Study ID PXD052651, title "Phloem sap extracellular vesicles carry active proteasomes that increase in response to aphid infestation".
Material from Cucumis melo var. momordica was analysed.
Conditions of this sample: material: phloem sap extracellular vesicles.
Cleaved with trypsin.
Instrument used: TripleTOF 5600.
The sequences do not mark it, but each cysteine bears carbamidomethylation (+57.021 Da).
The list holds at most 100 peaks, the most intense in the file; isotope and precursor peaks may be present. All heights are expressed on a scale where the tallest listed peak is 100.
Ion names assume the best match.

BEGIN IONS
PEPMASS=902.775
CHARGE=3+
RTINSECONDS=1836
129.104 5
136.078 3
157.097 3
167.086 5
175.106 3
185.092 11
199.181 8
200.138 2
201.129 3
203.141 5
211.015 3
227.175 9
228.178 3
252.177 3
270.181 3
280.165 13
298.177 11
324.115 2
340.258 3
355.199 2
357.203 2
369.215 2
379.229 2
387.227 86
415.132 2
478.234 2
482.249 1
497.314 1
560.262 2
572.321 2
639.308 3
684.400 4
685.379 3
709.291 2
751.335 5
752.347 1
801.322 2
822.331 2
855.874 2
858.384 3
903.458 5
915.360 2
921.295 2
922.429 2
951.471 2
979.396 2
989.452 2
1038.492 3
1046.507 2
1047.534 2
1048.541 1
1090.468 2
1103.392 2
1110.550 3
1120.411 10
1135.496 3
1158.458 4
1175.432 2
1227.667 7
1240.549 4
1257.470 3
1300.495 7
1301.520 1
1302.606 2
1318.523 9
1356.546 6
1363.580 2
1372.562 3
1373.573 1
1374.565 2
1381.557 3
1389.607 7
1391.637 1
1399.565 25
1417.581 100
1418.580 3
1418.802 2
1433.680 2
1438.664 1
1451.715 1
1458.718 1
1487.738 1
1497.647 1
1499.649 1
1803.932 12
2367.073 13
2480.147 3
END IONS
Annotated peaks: 478.234 = y4; 1257.470 = y11; 1356.546 = y12 +V; 855.874 = y15++ +PEK; 1135.496 = y21++; 2367.073 = y22 +P; 2480.147 = y23 +L; 1240.549 = y23++; 227.175 = b2 +LI; 340.258 = b3 +L; 199.181 = a2; 228.178 = b2 isotope
Candidate peptides:
1. LILPSSNGTIPEKVVCSECGSAMEK, probability 0.90
Modified residues: only the fixed ones | Elemental formula: C113H192N30O40S3 | Calculated mass: 2705.3074 Da | Backbone bonds with an ion: 7 of 24 | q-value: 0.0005 | Stretches of unproven order: S5-I10, P11-K13, V15-S21, A22-K25